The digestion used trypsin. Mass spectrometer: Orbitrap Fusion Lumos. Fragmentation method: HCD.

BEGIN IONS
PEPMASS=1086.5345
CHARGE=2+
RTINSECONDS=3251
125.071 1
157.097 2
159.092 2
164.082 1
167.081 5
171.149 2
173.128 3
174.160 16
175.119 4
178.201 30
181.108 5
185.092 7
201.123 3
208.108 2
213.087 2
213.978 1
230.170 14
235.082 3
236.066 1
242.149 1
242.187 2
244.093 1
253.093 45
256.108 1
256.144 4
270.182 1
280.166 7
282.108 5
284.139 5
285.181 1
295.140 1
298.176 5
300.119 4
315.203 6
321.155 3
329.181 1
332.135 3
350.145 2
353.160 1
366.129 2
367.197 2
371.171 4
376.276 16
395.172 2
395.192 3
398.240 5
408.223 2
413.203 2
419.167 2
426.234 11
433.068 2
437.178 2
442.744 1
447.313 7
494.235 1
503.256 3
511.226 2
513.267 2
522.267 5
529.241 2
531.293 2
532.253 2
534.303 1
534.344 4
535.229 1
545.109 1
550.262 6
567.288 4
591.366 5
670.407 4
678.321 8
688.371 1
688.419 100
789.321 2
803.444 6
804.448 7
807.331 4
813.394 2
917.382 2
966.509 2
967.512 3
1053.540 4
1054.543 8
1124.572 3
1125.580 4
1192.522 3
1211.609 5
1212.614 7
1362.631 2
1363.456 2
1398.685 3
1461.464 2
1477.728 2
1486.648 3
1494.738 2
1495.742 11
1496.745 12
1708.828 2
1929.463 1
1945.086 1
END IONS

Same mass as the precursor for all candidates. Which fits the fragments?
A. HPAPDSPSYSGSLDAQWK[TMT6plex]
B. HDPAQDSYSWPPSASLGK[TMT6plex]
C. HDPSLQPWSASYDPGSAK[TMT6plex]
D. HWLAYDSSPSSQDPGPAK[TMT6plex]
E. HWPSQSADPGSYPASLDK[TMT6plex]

C, i.e. HDPSLQPWSASYDPGSAK[TMT6plex].

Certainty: very high
Matched peaks:
y1: 376.276
y2: 447.313
y3: 534.344
y4: 591.366
y5: 688.419
y6: 803.444
y7: 966.509
y8: 1053.540
y9: 1124.572
y10: 1211.609
y12: 1494.738
b2: 253.093
b3: 350.145
b4: 437.178
b5: 550.262
b6: 678.321
y5-H2O: 670.407
b2-H2O: 235.082
b3-H2O: 332.135
b4-H2O: 419.167
b5-H2O: 532.253
a5: 522.267
int(PS-CO): 157.097
int(PS-H2O): 167.081
int(SL-CO): 173.128
int(PS): 185.092
int(SL): 201.123
int(DP): 213.087
int(LQ): 242.149
int(PW-CO): 256.144
int(PSL-H2O): 280.166
int(DPS-H2O): 282.108
int(PW): 284.139
int(PSL): 298.176
int(DPS): 300.119
int(SLQ): 329.181
int(PWS-H2O): 353.160
int(SYD): 366.129
int(PWS): 371.171
int(DPSL): 413.203
int(PSLQ): 426.234
int(PWSAS): 529.241
immonium W: 159.092
intact tag: 230.170
y9 M+1: 1125.580
y10 M+1: 1212.614